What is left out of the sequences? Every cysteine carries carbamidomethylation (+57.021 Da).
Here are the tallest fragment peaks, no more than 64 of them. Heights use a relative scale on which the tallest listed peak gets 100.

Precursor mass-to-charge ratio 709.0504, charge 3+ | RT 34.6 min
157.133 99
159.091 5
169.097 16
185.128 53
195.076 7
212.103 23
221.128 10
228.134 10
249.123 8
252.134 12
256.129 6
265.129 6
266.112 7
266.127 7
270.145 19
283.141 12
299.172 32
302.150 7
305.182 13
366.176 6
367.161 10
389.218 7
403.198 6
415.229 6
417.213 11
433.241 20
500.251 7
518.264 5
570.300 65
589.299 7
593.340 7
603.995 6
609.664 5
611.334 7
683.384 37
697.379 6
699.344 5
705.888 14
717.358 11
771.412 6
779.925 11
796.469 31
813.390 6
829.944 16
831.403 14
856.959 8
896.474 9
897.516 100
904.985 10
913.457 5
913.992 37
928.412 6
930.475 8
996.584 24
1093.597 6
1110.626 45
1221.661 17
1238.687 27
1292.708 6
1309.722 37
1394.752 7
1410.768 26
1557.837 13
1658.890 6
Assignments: 897.516 y8 | 157.133 a2 | 570.300 y5 | 185.128 b2 | 1110.626 y10 | 683.384 y6 | 913.992 y17(2+) | 1309.722 y12 | 299.172 b3 | 796.469 y7 | 1238.687 y11 | 1410.768 y13 | 996.584 y9 | 212.103 internal NP | 433.241 y4 | 270.145 internal PAT | 1221.661 y11-NH3 | 829.944 y15(2+) | 169.097 internal PA | 705.888 y13(2+) | 305.182 y3 | 1557.837 y14 | 283.141 internal NPA | 252.134 internal PAT-H2O | 417.213 internal PATF | 904.985 y17-H2O(2+) | 228.134 internal IN | 221.128 internal TF-CO | 249.123 internal TF | 856.959 y16-NH3(2+) | 589.299 internal PATFTA | 611.334 y11-NH3(2+) | 266.127 internal HQ | 1093.597 y10-NH3 | 1658.890 y15 | 415.229 y4-H2O | 518.264 internal PATFT | 609.664 y17(3+)
Rank 1: AINPATFTAQNVTLIHQGTK
How sure: high
Elemental formula: C94H153N27O29 | Bond coverage: 15 of 19 | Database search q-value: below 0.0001 | Precursor neutral mass: 2124.129 Da

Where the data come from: Material from Flavobacterium johnsoniae UW101 was analysed. Sample details: strain: UW101; extract: SDS-PAGE gel bands, trypsin digest. enzyme=trypsin. MS/MS acquired on Orbitrap Fusion Lumos.